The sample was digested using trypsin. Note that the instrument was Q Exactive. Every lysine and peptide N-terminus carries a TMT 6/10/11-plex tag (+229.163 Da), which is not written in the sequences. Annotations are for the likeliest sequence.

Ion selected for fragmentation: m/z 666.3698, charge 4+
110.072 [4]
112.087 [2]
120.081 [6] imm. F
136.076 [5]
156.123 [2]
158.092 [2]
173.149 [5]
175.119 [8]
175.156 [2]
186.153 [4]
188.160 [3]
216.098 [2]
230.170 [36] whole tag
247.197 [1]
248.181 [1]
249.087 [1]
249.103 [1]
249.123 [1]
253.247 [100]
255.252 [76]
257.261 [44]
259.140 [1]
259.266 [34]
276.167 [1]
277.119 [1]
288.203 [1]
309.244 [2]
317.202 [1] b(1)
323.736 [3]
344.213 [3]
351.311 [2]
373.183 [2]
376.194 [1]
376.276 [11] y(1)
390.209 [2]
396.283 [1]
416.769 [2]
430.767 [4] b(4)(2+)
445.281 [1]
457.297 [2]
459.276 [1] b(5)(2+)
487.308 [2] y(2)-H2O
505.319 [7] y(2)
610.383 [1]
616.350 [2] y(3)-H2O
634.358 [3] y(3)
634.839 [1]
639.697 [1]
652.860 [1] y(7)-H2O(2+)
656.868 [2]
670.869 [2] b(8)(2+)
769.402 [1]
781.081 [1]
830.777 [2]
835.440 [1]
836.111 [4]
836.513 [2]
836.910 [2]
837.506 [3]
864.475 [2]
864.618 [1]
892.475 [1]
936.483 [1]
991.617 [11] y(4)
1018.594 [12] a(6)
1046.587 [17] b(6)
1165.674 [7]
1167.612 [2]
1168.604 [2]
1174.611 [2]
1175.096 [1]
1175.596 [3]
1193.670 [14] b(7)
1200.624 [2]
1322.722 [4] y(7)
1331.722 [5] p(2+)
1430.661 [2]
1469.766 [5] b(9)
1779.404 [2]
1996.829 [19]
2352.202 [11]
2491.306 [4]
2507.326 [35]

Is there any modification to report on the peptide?
No, none.

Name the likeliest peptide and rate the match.
SKGEGEFFESDKEEK
How sure: 90%
Lower-ranked matches: n/a

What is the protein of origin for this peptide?
60S ribosomal protein L6-3 (KIW84_071380, A0A9D4VIN0, Pisum sativum), residues 170 to 184.